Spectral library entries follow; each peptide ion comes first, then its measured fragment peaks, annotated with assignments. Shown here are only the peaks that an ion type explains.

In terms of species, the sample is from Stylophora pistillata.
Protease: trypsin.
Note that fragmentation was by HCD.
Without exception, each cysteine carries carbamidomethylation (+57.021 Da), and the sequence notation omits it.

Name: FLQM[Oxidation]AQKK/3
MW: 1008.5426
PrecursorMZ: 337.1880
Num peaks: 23
120.081 999 F immonium
129.102 169 y1-H2O+
130.086 46 y1-NH3+
147.113 96 y1+
200.103 11 int AQ
233.165 209 a2+
237.657 11 y4++
242.150 72 int LQ
257.198 13 y2-H2O+
261.162 16 b2+
275.207 63 y2+
311.172 15 y5++
343.202 19 y6-CH4SO++
347.138 15 int QM[Oxidation]A
366.690 259 y6-NH3++
375.203 57 y6++
386.239 16 y3-NH3+
399.746 112 y7-CH4SO++
431.745 168 y7++
474.306 64 y4+
557.342 89 y5-CH4SO+
621.339 102 y5+
749.395 15 y6+
Estimated probability: 0.99